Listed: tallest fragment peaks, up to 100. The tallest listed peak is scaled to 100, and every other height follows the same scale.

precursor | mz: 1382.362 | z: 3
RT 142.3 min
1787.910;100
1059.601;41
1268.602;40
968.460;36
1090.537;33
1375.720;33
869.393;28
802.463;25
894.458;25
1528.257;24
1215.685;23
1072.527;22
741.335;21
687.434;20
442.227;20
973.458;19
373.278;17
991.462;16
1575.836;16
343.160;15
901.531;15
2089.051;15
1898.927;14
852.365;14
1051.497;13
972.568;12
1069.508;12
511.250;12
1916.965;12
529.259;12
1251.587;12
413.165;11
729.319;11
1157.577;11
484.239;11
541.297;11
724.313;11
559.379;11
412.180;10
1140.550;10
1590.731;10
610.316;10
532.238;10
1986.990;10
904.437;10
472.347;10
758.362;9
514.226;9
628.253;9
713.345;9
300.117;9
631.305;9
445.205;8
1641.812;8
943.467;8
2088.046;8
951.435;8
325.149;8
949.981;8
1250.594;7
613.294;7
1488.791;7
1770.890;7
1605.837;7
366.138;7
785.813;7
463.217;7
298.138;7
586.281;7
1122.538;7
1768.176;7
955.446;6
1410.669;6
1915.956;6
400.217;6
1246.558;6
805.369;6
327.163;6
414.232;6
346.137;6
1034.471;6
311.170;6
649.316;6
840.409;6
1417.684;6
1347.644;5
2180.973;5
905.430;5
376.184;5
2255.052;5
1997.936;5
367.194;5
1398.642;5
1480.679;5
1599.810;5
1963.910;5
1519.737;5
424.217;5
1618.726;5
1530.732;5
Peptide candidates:
- VSVEFSPSSAVPGEETNLQVTAQPDSLC(cam)GVSAVDQSVLIK (fairly high)
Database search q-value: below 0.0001
Organism: Sparus aurata
Observed mass: 4144.064 Da
Order taken from the database: V1-S6, P7-A10, P12-V20, P24-D25, G29-V30, L38-K40
Fragment matches: y17 (1787.910); y10 (1059.601); b11 (1090.537); y13 (1375.720); y7 (802.463); y17++ (894.458); y29++ (1528.257); y12 (1215.685); b11-H2O (1072.527); y6 (687.434); internal PSSAV (442.227); b10-H2O (973.458); y3 (373.278); b10 (991.462); y15 (1575.836); internal VDQ (343.160); y8 (901.531); y20 isotope (2089.051); y18-NH3 (1898.927); y9 (972.568); y18 isotope (1916.965); internal PGEE (413.165); y5 (559.379); internal AQPD (412.180); y19 (1986.990); y4 (472.347); internal PGEETN (628.253); internal PDS (300.117); b6-H2O (631.305); y20 (2088.046); y18-NH3++ (949.981); y14 (1488.791); y17-NH3 (1770.890); internal SVEF (463.217); y18 (1915.956); internal QVTA (400.217); b6 (649.316); internal VEF (376.184); y29-NH3++ (1519.737)

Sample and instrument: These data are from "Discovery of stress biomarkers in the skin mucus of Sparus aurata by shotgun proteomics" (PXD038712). Material from Sparus aurata was analysed. Conditions of this sample: material: skin mucus; treatment: hypoxia. The peptides come from proteins digested with trypsin. Run on Q Exactive.